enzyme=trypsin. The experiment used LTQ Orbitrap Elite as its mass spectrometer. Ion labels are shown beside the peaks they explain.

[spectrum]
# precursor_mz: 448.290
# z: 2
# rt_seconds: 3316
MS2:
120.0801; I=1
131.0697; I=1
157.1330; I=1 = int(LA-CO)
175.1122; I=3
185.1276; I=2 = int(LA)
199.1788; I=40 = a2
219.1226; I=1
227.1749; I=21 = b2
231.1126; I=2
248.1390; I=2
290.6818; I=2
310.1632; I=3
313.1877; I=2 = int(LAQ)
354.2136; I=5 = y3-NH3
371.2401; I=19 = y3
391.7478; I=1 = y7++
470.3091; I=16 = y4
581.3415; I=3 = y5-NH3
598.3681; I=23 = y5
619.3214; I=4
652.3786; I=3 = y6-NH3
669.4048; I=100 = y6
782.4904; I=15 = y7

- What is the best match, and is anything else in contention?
  LLAQVPVR (firm, 99%)

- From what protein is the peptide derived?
  40S ribosomal protein S3 (POCTA_138.1.T0770093, A0A8S1W0C8, Paramecium octaurelia), residues 111 to 118; it is shared, with other genes numbering 2.

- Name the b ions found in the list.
  b2.